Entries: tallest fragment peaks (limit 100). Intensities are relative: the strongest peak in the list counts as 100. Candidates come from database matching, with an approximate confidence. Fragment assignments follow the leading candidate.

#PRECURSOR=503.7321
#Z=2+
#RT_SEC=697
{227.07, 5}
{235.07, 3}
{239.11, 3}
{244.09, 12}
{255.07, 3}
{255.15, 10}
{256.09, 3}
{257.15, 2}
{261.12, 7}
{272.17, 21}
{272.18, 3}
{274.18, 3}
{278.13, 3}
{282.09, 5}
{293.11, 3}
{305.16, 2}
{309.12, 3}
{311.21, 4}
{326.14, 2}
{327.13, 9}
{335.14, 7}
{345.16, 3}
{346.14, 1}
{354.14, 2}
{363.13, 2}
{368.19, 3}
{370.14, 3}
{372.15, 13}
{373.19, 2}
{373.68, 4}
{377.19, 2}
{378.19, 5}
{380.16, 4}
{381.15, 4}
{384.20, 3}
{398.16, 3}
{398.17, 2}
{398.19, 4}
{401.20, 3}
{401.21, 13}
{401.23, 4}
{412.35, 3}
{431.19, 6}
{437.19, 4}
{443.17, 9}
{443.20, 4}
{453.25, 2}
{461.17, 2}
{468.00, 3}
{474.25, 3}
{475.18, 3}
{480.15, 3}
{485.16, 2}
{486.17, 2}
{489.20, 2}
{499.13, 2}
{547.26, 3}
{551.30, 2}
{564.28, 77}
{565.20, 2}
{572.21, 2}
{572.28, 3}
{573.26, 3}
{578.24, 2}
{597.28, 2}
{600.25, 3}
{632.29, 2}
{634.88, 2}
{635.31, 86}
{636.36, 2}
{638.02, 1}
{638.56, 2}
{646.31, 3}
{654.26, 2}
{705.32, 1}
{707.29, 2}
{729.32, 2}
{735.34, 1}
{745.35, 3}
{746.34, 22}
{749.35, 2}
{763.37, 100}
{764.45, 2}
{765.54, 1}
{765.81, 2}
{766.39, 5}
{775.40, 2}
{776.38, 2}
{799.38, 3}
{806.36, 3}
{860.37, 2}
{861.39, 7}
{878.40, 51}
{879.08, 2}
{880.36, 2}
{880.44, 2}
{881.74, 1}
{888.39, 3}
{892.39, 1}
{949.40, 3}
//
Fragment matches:
| m/z | ion |
|---|---|
| 272.17 | y2 |
| 401.21 | y3 |
| 564.28 | y4 |
| 635.31 | y5 |
| 763.37 | y6 |
| 878.40 | y7 |
| 244.09 | b2 |
| 372.15 | b3 |
| 443.20 | b4 |
| 255.15 | y2-NH3 |
| 547.26 | y4-NH3 |
| 745.35 | y6-H2O |
| 746.34 | y6-NH3 |
| 373.19 | y6-H2O^2 |
| 373.68 | y6-NH3^2 |
| 861.39 | y7-NH3 |
| 431.19 | y7-NH3^2 |
| 354.14 | b3-H2O |
| 293.11 | internal YE |
Candidates:
1. [Carbamidomethyl]-ADQAYEPR, probability 85%
Modifications: carbamidomethylation on the N-terminus | Elemental formula: C42H63N13O16 | Calculated monoisotopic mass: 1005.4516 Da | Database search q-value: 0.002 | Taxon: Caulobacter vibrioides | Order taken from the database: P7-R8

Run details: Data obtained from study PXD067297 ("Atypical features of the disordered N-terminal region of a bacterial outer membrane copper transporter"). Material from Caulobacter vibrioides NA1000 was analysed. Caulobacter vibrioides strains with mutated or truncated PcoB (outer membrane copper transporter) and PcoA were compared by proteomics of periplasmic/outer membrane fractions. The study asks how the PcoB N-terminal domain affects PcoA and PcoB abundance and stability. Recorded for this sample: strain: NA1000; medium: PYE. The protein sample was treated with trypsin for digestion. The instrument in this experiment was timsTOF Pro.